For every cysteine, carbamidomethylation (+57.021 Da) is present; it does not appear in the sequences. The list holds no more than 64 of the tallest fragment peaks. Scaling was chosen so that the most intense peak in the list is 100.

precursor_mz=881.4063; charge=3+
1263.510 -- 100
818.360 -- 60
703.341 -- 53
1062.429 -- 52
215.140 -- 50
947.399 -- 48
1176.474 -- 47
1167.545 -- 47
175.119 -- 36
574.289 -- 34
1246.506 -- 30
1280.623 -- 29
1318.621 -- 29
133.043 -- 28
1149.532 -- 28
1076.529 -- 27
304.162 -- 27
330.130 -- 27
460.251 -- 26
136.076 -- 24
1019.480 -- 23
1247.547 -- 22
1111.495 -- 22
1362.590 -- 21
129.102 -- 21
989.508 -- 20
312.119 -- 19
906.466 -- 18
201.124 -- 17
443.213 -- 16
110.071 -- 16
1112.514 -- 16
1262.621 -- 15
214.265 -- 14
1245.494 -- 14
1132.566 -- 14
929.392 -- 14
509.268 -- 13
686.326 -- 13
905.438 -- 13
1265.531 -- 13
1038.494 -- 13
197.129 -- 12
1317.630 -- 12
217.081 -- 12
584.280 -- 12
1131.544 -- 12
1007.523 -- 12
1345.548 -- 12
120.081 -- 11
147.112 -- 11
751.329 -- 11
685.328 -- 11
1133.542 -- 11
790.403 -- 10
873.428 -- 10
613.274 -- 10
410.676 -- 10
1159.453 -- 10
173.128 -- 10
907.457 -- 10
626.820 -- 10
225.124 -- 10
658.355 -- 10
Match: EIGNLLHETCIVSNDEDENGVER
Probability correct: 99%
Calculated monoisotopic mass: 2641.1926 Da; Intensity explained: 65%; Protein: serine--tRNA ligase (DPMN_004336, A0A9D4MSH3); Location: 135-157; Precursor neutral mass: 2641.197 Da; Stretches of unproven order: E1-E8, G20-V21
Annotated peaks: 110.071 = immonium H; 133.043 = immonium C(cam); 175.119 = y1; 215.140 = a2; 225.124 = b2-H2O; 304.162 = y2; 460.251 = y4; 509.268 = b5-H2O; 574.289 = y5; 584.280 = b10++; 685.328 = y6-H2O; 703.341 = y6; 818.360 = y7; 906.466 = b8; 929.392 = y8-H2O; 947.399 = y8; 989.508 = b9-H2O; 1007.523 = b9; 1062.429 = y9; 1111.495 = b20-H2O++; 1149.532 = b10-H2O; 1159.453 = y10-NH3; 1167.545 = b10; 1176.474 = y10; 1245.494 = y11-H2O; 1246.506 = y11-NH3; 1262.621 = b11-H2O; 1263.510 = y11; 1280.623 = b11; 1345.548 = y12-NH3; 1362.590 = y12

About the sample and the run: The sample material stems from Dreissena rostriformis bugensis. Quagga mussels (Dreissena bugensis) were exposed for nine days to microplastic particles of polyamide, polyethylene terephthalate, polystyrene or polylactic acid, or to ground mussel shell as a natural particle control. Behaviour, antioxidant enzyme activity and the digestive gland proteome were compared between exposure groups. Conditions of this sample: material: digestive gland. Peptides were generated by digestion with trypsin. Analysis was carried out on Q Exactive HF-X.